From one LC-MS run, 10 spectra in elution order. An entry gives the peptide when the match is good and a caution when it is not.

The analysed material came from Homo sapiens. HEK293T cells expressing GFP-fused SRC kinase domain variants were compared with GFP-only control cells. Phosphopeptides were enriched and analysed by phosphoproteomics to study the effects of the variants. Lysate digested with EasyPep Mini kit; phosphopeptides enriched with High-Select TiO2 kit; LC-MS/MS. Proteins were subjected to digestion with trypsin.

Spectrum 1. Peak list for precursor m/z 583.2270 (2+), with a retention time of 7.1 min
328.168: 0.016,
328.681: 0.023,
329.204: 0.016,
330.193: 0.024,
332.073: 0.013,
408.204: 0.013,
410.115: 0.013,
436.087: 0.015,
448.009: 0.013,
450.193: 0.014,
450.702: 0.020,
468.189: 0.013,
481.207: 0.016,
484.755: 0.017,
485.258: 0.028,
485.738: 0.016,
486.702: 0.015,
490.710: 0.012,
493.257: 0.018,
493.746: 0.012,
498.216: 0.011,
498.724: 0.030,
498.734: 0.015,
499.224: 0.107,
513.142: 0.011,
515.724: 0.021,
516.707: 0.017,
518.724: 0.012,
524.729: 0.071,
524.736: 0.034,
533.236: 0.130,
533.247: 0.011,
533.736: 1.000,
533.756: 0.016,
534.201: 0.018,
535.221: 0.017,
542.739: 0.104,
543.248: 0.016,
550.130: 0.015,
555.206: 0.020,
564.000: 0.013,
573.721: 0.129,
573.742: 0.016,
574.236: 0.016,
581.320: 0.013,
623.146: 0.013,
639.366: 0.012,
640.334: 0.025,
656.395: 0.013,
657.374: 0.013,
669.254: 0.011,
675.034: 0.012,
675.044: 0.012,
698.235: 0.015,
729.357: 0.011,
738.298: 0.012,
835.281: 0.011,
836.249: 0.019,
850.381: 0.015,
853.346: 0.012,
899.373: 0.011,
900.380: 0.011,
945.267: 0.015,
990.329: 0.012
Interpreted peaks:
| m/z | ion |
|---|---|
| 481.207 | y4 |
| 410.115 | b4 |
| 533.236 | parent-H3PO4^2+ |
| 573.721 | parent-NH3^2+ |
| 533.736 | parent-H3PO4^2+ isotope |
Possible identities:
1. NS[Phospho]AGSVSSSC[Carbamidomethyl]K at M+2	0.15
2. NSAGS[Phospho]VSSSC[Carbamidomethyl]K at M+2	0.15
3. NSAGSVS[Phospho]SSC[Carbamidomethyl]K at M+2	0.15

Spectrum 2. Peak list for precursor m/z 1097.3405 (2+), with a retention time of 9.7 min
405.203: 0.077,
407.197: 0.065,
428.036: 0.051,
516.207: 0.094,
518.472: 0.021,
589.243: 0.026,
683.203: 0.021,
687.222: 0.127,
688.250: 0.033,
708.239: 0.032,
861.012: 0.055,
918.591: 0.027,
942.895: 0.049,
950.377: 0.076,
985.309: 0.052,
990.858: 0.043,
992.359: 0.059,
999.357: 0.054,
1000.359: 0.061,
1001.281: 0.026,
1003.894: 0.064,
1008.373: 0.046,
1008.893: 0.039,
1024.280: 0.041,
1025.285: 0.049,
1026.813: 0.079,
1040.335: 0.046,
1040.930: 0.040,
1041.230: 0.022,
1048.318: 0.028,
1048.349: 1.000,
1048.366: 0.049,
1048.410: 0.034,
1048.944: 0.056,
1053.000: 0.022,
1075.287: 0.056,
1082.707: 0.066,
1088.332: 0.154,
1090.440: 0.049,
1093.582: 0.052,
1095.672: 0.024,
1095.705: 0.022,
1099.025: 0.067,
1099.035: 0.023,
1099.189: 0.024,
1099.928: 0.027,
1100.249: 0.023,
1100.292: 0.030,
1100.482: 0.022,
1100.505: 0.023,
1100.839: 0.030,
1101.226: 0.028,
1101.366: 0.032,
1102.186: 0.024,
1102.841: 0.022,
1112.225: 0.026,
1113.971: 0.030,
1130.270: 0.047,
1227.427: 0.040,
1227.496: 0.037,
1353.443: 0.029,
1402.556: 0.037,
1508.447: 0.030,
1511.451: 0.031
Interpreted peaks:
| m/z | ion |
|---|---|
| 405.203 | y3 |
| 687.222 | y5 |
| 1511.451 | y11 |
| 516.207 | b4 |
| 683.203 | b5 |
| 1024.280 | b15^2+ |
| 589.243 | y5-H3PO4 |
| 1048.366 | b8-NH3 |
| 1048.349 | parent-H3PO4^2+ |
| 1088.332 | parent-H2O^2+ |
Possible identities:
1. DREDS[Phospho]PERC[Carbamidomethyl]S[Phospho]DS[Phospho]DEEK	0.45

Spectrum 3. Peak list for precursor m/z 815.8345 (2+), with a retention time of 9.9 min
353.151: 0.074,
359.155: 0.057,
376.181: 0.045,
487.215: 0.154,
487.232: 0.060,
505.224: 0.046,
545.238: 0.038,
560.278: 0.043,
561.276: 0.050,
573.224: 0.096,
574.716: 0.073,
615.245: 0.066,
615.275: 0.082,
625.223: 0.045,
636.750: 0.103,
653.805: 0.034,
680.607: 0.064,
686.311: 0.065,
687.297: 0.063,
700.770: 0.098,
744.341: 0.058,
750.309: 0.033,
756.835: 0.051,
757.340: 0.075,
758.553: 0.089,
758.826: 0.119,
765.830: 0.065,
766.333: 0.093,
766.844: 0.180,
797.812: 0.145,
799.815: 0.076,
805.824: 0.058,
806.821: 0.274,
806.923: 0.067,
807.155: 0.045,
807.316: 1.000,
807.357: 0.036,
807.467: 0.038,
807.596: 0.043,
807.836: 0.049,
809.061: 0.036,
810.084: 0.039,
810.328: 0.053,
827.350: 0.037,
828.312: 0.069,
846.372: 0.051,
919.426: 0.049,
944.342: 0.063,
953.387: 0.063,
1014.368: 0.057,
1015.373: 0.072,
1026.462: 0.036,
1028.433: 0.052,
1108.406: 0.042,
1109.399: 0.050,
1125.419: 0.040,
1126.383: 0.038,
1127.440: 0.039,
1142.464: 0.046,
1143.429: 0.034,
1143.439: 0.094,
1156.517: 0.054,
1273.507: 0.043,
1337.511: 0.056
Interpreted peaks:
| m/z | ion |
|---|---|
| 560.278 | y6 |
| 828.312 | y8 |
| 1014.368 | y10 |
| 359.155 | b4 |
| 487.215 | b5 |
| 615.275 | b6 |
| 686.311 | b7 |
| 1125.419 | y11-NH3 |
| 1028.433 | b11-H3PO4 |
| 1108.406 | b11-H2O |
| 765.830 | parent-H3PO4^2+ |
| 805.824 | parent-H2O^2+ |
| 561.276 | y6 isotope |
| 766.333 | parent-H3PO4^2+ isotope |
| 1015.373 | y10 isotope |
Possible identities:
1. AASEQQADTS[Phospho]GGDSPK at M+2	0.30
2. AASEQQADTSGGDS[Phospho]PK at M+2	0.30
3. AASEQQADT[Phospho]SGGDSPK at M+2	0.15

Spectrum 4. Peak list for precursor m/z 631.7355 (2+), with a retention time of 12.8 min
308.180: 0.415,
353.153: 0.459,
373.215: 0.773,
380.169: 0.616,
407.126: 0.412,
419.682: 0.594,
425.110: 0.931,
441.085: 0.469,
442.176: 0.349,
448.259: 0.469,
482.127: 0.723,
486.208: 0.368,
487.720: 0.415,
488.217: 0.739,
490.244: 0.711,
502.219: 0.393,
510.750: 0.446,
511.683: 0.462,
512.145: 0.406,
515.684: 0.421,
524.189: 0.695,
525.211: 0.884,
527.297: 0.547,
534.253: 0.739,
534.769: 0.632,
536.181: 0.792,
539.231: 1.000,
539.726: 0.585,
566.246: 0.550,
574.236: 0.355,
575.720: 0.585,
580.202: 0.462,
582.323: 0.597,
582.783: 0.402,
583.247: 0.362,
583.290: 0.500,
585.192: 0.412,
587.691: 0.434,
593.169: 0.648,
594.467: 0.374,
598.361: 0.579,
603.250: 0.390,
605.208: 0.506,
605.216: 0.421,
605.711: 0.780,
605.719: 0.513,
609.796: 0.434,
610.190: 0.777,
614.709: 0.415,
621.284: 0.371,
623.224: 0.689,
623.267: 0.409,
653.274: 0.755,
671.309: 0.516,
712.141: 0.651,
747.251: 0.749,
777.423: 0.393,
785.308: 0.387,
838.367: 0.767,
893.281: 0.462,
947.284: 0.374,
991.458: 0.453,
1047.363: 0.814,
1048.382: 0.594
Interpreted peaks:
| m/z | ion |
|---|---|
| 425.110 | y2 |
| 482.127 | y3 |
| 610.190 | y4 |
| 747.251 | y5 |
| 1047.363 | y7 |
| 524.189 | y7^2+ |
| 353.153 | b3 |
| 653.274 | b5 |
| 838.367 | b7 |
| 419.682 | b7^2+ |
| 593.169 | y4-NH3 |
| 893.281 | y6-NH3 |
| 515.684 | y7-NH3^2+ |
| 623.224 | parent-NH3^2+ |
| 486.208 | YHQG internal |
| 566.246 | QHYH internal |
Possible identities:
1. SQHYHQGYY[Phospho]	0.85
2. SQHYHQGY[Phospho]Y	0.10
Mods: phosphorylation on Y9 | Cleavages seen: 6 of 8 | Protein match: Heterogeneous nuclear ribonucleoprotein U (HNRNPU, Q00839) | Organism: Homo sapiens

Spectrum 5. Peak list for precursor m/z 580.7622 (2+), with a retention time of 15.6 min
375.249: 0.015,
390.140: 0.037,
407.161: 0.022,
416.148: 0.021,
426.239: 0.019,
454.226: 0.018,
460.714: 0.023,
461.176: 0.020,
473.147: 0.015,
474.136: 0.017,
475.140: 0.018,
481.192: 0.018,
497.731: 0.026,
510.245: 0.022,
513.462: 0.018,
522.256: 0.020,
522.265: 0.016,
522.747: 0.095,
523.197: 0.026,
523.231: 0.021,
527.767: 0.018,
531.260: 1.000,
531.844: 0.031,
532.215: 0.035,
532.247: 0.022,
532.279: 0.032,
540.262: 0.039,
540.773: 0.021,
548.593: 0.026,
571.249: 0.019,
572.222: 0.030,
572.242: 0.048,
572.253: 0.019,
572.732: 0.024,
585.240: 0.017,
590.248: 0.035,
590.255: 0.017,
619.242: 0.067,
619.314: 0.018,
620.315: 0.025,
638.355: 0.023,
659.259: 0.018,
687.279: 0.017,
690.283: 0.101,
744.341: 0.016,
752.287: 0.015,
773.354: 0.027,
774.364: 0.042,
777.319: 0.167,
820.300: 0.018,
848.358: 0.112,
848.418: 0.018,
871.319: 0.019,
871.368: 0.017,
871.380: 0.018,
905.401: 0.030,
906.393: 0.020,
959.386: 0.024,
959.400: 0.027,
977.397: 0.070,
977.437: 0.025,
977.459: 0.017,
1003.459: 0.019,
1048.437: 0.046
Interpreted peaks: no ion series assigned
Possible identities: no peptide assigned

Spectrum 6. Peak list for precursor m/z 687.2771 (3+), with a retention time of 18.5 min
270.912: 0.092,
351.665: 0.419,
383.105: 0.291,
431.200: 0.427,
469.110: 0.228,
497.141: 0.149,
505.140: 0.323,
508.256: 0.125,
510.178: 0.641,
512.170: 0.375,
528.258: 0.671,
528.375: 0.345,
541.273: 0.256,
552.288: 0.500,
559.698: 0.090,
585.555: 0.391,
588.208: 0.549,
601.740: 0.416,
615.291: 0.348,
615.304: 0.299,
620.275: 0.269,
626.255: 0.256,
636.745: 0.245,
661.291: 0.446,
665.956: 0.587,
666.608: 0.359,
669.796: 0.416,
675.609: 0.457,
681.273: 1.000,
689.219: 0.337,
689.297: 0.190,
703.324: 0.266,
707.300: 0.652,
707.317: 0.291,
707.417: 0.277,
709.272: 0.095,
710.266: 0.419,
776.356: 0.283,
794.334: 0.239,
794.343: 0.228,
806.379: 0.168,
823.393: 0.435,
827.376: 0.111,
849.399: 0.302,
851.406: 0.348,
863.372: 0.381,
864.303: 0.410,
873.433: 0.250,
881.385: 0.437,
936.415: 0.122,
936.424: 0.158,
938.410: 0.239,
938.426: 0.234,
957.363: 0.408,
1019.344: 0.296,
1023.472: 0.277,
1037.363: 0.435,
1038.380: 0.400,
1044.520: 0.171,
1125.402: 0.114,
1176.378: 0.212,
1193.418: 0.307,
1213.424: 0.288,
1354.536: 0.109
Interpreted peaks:
| m/z | ion |
|---|---|
| 431.200 | y3 |
| 528.258 | y4 |
| 615.291 | y5 |
| 351.665 | y6^2+ |
| 849.399 | y7 |
| 936.424 | y8 |
| 1023.472 | y9 |
| 620.275 | b5 |
| 707.317 | b6 |
| 794.343 | b7 |
| 1037.363 | b8 |
| 957.363 | b16^2+ |
| 689.297 | b6-H2O |
| 1019.344 | b8-H2O |
| 510.178 | b8-H2O^2+ |
| 1193.418 | b10-H2O |
| 681.273 | parent-H2O^3+ |
Possible identities:
1. GRENYSSY[Phospho]SSFSSPHM[Oxidation]K	0.95
Mods: phosphorylation on Y8 and oxidation on M16 | Cleavages seen: 11 of 16 | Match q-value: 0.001 | Protein match: DBIRD complex subunit ZNF326 (ZNF326, Q5BKZ1) | Organism: Homo sapiens

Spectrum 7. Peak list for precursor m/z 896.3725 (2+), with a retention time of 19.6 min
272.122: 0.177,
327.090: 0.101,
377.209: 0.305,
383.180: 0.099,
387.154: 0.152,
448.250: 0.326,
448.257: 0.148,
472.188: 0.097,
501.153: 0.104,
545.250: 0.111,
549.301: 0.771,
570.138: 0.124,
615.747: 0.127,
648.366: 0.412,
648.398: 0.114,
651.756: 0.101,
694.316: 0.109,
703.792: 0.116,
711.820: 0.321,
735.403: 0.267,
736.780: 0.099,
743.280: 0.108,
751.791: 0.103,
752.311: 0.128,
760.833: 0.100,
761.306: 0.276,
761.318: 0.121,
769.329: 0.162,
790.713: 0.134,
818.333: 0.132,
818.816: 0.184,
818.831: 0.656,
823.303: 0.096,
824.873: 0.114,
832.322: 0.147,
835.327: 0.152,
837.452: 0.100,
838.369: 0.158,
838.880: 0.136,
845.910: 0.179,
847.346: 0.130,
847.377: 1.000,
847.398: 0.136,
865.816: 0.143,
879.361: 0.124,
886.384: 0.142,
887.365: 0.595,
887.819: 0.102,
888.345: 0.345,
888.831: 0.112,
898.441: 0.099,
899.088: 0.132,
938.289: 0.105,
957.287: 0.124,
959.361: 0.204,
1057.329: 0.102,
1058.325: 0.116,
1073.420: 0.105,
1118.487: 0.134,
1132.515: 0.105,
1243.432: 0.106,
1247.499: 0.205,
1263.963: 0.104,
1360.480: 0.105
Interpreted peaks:
| m/z | ion |
|---|---|
| 377.209 | y3 |
| 448.250 | y4 |
| 549.301 | y5 |
| 648.366 | y6 |
| 735.403 | y7 |
| 1118.487 | y10 |
| 1247.499 | y11 |
| 818.333 | y15^2+ |
| 272.122 | b3 |
| 387.154 | b4 |
| 1057.329 | b10 |
| 1243.432 | b12 |
| 615.747 | y11-NH3^2+ |
| 711.820 | y14-H3PO4^2+ |
| 751.791 | y14-H2O^2+ |
| 769.329 | y15-H3PO4^2+ |
| 743.280 | b8-H3PO4 |
| 938.289 | b9-H2O |
| 959.361 | b10-H3PO4 |
| 847.377 | parent-H3PO4^2+ |
| 887.365 | parent-H2O^2+ |
| 1058.325 | b10 isotope |
Possible identities:
1. GVDDGTES[Phospho]DTSVTATTR	0.90
2. GVDDGTESDT[Phospho]SVTATTR	0.05
Mods: phosphorylation on S8 | Cleavages seen: 10 of 16 | Protein match: Histone-lysine N-methyltransferase 2A (KMT2A, Q03164) | Organism: Homo sapiens

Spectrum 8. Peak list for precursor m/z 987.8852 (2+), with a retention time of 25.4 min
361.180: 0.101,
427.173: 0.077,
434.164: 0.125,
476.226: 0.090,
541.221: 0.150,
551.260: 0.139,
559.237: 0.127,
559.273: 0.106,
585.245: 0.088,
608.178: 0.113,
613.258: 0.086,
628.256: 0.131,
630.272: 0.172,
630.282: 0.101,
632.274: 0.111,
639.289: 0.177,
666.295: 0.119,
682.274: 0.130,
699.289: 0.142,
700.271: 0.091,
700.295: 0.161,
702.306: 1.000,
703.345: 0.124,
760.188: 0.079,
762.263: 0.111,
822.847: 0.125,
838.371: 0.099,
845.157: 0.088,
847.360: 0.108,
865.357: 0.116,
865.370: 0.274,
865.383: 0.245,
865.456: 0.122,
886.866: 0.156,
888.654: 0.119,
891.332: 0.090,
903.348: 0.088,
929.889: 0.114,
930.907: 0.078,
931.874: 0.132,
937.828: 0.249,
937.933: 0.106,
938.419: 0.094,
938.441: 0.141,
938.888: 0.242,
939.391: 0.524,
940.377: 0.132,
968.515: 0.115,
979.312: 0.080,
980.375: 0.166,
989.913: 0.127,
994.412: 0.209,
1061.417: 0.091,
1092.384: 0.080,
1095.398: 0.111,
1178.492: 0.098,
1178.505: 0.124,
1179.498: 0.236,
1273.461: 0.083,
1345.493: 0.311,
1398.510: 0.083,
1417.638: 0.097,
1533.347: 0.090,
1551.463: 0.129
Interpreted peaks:
| m/z | ion |
|---|---|
| 361.180 | y3 |
| 702.306 | y6 |
| 1345.493 | y11 |
| 559.237 | b5 |
| 630.272 | b6 |
| 1273.461 | b11 |
| 1398.510 | y12-H2O |
| 541.221 | b5-H2O |
| 699.289 | b7-H2O |
| 700.271 | b7-NH3 |
| 938.888 | parent-H3PO4^2+ |
| 939.391 | parent-H3PO4^2+ isotope |
Possible identities:
1. DSENLASPSEY[Phospho]PEN[Deamidated]GER	0.60

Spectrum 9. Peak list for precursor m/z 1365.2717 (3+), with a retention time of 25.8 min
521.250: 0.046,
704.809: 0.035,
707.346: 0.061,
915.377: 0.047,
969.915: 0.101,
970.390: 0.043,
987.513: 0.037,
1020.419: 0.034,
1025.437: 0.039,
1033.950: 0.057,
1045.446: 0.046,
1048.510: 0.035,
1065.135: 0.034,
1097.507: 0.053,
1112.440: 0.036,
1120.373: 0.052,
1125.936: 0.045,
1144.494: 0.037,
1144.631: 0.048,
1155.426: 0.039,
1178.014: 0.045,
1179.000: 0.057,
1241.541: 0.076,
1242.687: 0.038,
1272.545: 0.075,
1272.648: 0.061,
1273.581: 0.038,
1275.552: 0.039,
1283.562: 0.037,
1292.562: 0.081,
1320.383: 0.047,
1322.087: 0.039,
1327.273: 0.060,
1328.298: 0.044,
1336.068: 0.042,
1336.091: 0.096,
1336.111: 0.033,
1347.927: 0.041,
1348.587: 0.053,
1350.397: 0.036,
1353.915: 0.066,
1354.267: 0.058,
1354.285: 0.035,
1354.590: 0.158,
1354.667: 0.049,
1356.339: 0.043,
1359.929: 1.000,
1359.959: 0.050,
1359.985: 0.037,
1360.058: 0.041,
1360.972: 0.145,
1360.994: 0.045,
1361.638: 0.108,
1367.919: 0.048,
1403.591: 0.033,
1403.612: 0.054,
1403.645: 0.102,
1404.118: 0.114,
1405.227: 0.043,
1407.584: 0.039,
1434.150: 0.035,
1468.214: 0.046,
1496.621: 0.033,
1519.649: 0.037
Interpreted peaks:
| m/z | ion |
|---|---|
| 1045.446 | y8 |
| 1144.494 | y9 |
Possible identities:
1. ISGATFSVGSGSVYAYGVM[Oxidation]DRGYSYDLEVEQAY[Phospho]DLAR at M+1	0.45
2. LQNSDDDEKMQNTDDEERPQLSDDERQQLSEEEK	0.05

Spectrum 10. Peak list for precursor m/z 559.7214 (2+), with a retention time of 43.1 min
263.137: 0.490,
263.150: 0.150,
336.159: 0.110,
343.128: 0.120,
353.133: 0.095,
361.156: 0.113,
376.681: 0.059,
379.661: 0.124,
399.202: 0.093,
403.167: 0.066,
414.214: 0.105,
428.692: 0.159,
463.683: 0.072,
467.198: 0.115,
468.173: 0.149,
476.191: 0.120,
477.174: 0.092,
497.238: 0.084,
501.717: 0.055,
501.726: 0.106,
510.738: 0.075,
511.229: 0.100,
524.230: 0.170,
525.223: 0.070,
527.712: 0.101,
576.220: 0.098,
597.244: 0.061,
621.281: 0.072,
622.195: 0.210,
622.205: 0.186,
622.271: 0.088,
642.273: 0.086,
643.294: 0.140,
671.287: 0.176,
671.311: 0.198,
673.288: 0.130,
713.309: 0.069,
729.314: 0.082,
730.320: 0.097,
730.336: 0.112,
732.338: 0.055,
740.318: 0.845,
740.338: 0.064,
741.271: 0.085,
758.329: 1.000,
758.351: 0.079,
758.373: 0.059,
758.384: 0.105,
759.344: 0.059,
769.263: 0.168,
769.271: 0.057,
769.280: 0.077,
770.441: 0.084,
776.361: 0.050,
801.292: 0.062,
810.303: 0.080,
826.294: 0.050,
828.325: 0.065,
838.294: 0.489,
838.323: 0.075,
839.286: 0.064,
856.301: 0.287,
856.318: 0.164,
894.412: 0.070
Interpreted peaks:
| m/z | ion |
|---|---|
| 263.137 | y2 |
| 497.238 | y4 |
| 894.412 | y7 |
| 622.205 | b5 |
| 769.271 | b6 |
| 856.301 | b7 |
| 477.174 | b8^2+ |
| 361.156 | b4-H3PO4 |
| 524.230 | b5-H3PO4 |
| 671.287 | b6-H3PO4 |
| 758.329 | b7-H3PO4 |
| 838.294 | b7-H2O |
| 379.661 | b7-H3PO4^2+ |
| 468.173 | b8-H2O^2+ |
| 741.271 | a6 |
| 510.738 | parent-H3PO4^2+ |
Possible identities:
1. GS[Phospho]PHYFSPF	0.99
Mods: phosphorylation on S2 | Cleavages seen: 5 of 8 | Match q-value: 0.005 | Protein match: Serine/arginine-rich splicing factor 9 (SRSF9, Q13242) | Organism: Homo sapiens